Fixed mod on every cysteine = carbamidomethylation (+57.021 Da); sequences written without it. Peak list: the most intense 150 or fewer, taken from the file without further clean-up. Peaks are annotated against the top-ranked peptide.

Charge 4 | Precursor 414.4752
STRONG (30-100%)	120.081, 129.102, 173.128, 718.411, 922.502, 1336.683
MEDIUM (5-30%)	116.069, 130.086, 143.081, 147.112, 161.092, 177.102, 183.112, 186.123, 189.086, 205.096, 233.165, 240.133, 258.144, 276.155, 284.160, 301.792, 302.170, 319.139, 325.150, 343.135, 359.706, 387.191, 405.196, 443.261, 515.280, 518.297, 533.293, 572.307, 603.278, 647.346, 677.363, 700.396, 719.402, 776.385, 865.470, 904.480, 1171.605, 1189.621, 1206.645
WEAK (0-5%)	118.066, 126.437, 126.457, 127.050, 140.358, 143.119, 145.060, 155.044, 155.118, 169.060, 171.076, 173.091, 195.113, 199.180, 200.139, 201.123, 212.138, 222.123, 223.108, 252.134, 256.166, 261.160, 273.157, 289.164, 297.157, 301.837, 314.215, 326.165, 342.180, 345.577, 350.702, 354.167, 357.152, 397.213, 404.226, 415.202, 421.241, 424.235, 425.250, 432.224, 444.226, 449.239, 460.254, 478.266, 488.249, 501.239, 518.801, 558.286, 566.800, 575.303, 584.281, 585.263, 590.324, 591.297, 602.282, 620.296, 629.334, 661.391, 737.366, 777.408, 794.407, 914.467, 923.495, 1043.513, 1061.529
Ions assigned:
120.081 imm. F
129.102 y1-H2O
130.086 y1-NH3
147.112 y1
161.092 a2
171.076 b2-H2O
173.128 internal-SI-CO
177.102 internal-FG-CO
183.112 internal-SI-H2O
186.123 internal-GK
189.086 b2
201.123 internal-SI
205.096 internal-FG
233.165 internal-IF-CO
258.144 y2-H2O
261.160 internal-IF
276.155 y2
284.160 b3-H2O
289.164 y7 3+
302.170 b3
319.139 internal-FGN
350.702 y6-H2O 2+
359.706 y6 2+
387.191 y3-H2O
405.196 y3
421.241 a4
424.235 y7-H2O 2+
432.224 internal-IFGN
443.261 internal-GKKE
449.239 b4
488.249 b5-H2O
515.280 y4-H2O
518.297 y9 2+
518.801 y9 2+ isotope
533.293 y4
566.800 y10-NH3 2+
602.282 b6-H2O
603.278 b6-NH3
620.296 b6
661.391 y5
677.363 y12 2+
700.396 y6-H2O
718.411 y6
777.408 y14 2+
865.470 y7
904.480 y8-H2O
922.502 y8
1189.621 y11-NH3
1206.645 y11
1336.683 y12-NH3
Best hit: TSIFGNLGFGKKEEK
Estimated confidence: firm, 99%
PTMs: none
Chemical formula: C75H119N19O23
Calculated monoisotopic mass: 1653.8726 Da
Explained intensity: 79%
Backbone bonds with an ion: 13 of 14
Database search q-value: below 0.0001
Neutral mass: 1653.872 Da

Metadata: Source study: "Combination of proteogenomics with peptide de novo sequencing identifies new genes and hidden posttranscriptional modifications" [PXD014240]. The analysed material came from Sordaria macrospora. Recorded for this sample: strain: R19027 (wild type); genotype: wild type; genome: PRJNA391581; material: mycelium; time: 7 days; medium: BMM liquid medium; method: trypsin digestion, pH 8. Digestion of the proteins employed trypsin.